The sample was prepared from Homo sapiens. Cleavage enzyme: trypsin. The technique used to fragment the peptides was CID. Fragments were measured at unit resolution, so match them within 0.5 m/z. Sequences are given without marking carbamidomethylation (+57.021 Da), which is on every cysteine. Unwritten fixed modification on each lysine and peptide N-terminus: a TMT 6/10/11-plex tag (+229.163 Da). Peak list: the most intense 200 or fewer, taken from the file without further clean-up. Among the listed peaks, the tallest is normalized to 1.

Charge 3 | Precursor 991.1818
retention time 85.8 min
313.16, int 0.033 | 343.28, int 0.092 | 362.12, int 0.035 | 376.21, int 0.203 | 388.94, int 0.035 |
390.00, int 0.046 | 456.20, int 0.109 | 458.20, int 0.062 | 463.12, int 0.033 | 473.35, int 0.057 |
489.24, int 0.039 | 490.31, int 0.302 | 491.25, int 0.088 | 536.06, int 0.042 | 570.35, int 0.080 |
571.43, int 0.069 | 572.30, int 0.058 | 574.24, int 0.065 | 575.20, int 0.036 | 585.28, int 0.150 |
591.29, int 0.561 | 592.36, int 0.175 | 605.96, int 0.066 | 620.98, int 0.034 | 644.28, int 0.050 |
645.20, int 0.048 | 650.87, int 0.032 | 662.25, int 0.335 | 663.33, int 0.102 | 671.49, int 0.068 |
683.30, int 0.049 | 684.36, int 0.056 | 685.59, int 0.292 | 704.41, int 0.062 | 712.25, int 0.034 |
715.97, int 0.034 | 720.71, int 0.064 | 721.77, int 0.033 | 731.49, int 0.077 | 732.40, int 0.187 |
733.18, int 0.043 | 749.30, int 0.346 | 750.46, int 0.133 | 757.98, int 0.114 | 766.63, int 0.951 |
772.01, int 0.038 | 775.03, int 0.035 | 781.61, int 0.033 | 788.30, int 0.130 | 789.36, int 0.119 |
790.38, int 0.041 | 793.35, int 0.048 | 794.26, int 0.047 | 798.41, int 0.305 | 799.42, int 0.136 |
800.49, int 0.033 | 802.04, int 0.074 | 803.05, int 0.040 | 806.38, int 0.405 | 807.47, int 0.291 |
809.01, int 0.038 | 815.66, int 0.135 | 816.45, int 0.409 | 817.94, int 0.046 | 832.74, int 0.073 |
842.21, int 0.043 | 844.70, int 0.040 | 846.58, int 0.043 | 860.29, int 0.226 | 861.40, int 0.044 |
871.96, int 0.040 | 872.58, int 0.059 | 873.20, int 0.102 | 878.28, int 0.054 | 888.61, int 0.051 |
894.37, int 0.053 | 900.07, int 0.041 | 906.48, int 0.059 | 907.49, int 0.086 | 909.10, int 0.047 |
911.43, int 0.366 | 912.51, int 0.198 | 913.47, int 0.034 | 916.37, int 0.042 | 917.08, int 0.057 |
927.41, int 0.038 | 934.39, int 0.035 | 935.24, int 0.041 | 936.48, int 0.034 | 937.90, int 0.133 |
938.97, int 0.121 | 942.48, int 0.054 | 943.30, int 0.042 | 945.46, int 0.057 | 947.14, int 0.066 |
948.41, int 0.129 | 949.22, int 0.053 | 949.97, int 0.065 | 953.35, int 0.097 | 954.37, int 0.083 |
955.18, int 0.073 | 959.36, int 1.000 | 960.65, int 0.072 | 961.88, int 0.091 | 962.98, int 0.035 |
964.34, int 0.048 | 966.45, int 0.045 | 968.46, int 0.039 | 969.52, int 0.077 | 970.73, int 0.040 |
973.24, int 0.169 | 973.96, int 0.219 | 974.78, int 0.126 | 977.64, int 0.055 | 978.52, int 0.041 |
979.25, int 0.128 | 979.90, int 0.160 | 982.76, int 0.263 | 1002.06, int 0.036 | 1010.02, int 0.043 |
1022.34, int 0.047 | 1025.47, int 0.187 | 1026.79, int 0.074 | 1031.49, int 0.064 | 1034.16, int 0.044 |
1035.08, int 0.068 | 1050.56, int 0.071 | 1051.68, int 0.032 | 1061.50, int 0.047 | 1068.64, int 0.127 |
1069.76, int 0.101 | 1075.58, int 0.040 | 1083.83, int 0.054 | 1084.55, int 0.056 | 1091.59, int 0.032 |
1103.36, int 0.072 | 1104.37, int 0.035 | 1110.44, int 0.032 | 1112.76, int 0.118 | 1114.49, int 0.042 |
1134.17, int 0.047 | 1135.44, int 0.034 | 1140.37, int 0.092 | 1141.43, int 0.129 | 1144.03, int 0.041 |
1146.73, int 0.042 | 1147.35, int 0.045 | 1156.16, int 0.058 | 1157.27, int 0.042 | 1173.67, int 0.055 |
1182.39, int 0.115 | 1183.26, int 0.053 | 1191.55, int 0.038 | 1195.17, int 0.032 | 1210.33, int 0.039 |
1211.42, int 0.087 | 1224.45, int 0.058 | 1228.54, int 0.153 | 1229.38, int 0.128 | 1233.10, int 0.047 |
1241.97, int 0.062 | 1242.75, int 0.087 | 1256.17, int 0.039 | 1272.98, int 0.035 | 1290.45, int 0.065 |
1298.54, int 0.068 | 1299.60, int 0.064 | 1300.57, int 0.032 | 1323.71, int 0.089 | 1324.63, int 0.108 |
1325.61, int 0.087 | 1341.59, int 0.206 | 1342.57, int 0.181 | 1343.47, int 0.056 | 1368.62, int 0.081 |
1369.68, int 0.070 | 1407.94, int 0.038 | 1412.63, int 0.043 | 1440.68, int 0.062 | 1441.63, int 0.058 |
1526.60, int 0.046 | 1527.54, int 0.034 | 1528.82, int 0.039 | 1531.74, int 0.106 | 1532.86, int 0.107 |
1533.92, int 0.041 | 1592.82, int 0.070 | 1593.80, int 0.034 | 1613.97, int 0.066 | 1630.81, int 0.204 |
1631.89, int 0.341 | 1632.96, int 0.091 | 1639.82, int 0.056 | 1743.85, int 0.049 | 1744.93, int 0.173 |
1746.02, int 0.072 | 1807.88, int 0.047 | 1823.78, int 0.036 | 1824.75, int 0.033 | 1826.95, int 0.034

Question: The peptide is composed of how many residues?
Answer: 23 residues long.

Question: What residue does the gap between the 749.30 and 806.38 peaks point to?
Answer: The residue mass of glycine (G) is 57.02, which matches the gap of 57.08.

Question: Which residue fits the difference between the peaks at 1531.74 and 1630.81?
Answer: Gap 99.07: valine (V), residue mass 99.07.

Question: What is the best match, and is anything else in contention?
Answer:
- VENILLNDGGNYVLCDFGSATNK [high, 99%]

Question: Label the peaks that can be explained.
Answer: 376.21: y1, 490.31: y2, 591.29: y3, 662.25: y4, 749.30: y5, 806.38: y6, 953.35: y7, 1228.54: y9, 1341.59: y10, 1440.68: y11, 916.37: y15^2, 973.96: y16^2, 1144.03: y19^2, 458.20: b2, 343.28: b4^2, 798.41: b5, 911.43: b6, 1025.47: b7, 1368.62: b11, 1531.74: b12, 766.63: b12^2, 1630.81: b13, 1743.85: b14, 644.28: y4-H2O, 732.40: y5-NH3, 788.30: y6-H2O, 1211.42: y9-NH3, 1324.63: y10-NH3, 907.49: y15-H2O^2, 491.25: y2+i, 592.36: y3+i, 663.33: y4+i, 750.46: y5+i, 799.42: b5+i, 912.51: b6+i, 1229.38: y9+i, 1325.61: y10-NH3+i, 1342.57: y10+i, 1369.68: b11+i, 1441.63: y11+i, 1532.86: b12+i

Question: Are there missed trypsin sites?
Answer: Zero missed sites.

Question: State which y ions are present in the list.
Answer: y1, y2, y3, y4, y5, y6, y7, y9, y10, y11, y15, y16 and y19.

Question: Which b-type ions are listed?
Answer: b2, b4, b5, b6, b7, b11, b12, b13 and b14.